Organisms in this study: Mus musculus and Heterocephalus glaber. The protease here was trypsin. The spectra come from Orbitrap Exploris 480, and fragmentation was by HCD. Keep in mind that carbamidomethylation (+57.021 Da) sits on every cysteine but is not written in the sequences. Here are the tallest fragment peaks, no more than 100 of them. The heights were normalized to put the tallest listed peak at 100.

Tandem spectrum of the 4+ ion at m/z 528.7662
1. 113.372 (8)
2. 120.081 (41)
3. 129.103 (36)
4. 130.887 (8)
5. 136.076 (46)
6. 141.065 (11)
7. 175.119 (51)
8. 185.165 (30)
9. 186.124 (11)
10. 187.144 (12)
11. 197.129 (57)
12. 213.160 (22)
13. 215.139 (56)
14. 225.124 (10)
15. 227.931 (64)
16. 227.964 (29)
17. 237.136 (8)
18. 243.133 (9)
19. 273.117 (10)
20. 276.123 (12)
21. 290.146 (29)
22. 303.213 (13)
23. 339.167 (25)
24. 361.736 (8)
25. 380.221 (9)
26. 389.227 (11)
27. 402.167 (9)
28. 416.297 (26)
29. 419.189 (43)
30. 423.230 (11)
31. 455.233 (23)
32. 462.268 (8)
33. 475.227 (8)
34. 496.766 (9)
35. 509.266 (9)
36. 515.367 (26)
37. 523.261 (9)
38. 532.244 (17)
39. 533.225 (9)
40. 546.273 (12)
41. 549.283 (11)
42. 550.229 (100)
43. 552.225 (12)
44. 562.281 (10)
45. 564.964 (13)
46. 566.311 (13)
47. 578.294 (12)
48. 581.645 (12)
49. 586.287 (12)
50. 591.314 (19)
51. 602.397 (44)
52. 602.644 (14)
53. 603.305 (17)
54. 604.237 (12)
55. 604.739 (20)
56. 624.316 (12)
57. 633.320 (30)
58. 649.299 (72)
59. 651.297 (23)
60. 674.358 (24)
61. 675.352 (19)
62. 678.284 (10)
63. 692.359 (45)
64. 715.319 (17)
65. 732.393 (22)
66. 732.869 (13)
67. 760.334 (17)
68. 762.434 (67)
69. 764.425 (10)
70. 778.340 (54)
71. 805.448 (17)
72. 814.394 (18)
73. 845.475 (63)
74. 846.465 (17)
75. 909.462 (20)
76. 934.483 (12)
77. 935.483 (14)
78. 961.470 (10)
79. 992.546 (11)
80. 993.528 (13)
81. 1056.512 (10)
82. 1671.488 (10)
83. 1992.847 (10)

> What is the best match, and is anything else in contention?
1. ELNARPM[+15.9949]EVFM[+15.9949]CSVLKR (prob. 0.99)

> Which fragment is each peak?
{"120.081": "F immonium", "175.119": "y1", "215.139": "a2", "225.124": "b2-H2O", "243.133": "b2", "303.213": "y2", "339.167": "b3-H2O", "416.297": "y3", "455.233": "y7++", "515.367": "y4", "562.281": "y13+++", "602.397": "y5", "762.434": "y6", "909.462": "y7", "1056.512": "b9"}

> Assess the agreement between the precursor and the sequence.
+1.5 ppm, based on a calculated m/z of 528.7654.

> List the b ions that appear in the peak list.
b2 and b9.